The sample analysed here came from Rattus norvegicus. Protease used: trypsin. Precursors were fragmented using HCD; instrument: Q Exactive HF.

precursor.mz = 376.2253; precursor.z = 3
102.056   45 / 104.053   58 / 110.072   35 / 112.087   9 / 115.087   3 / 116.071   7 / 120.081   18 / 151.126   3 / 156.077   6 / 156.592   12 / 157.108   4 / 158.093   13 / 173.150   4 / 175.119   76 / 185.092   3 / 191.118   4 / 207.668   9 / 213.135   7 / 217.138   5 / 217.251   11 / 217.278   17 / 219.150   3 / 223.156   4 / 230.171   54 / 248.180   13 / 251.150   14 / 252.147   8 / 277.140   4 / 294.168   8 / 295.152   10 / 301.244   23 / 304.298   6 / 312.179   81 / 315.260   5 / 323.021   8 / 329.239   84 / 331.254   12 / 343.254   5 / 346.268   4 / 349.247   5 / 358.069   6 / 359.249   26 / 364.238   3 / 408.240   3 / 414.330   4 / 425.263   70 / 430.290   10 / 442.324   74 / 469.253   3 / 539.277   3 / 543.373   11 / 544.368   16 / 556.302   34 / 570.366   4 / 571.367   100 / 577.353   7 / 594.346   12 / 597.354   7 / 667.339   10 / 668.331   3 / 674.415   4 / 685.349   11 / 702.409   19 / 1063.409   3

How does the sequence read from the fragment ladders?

The 3+ precursor at m/z 376.2253 corresponds to a neutral mass of 1125.654 Da.

y ions, from the C-terminus, starting at water plus a proton (19.018):
y1 175.119: +156.101 = R
y2 312.179: +137.060 = H
y3 425.263: +113.084 = L/I
y4 556.302: +131.039 = M
y5 685.349: +129.047 = E
Between the last y ion and the whole peptide (MH+): 441.31 = a gap that could be L/I + V, after taking off the terminal +229.16

Start at 1.007 (a proton) and follow the b series from the N-terminus:
b1 329.239: +328.232 = V with the terminal +229.16
b2 442.324: +113.085 = L/I
b3 571.367: +129.043 = E
b4 702.409: +131.042 = M
From the final b ion to the whole peptide (MH+ minus water): 406.24 = residues left unassigned

The matched sequence, (tmt)-VIEMLHR, has a theoretical mass of 1125.653 Da. Telling L from I takes more than these masses.

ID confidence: 99%
Assignments: 175.119: y1 +R | 312.179: y2 +H | 156.592: y2++ | 425.263: y3 +L | 213.135: y3++ | 556.302: y4 +M | 685.349: y5 +E | 329.239: b1 +(tmt)-V | 442.324: b2 +I | 571.367: b3 +E | 702.409: b4 +M | 157.108: y1-H2O | 158.093: y1-NH3 | 294.168: y2-H2O | 295.152: y2-NH3 | 408.240: y3-NH3 | 539.277: y4-NH3 | 667.339: y5-H2O | 301.244: a1 | 414.330: a2 | 543.373: a3 | 674.415: a4 | 223.156: LH-CO internal | 251.150: LH internal | 102.056: E immonium | 104.053: M immonium | 110.072: H immonium | 112.087: R-NH3 immonium | 230.171: whole tag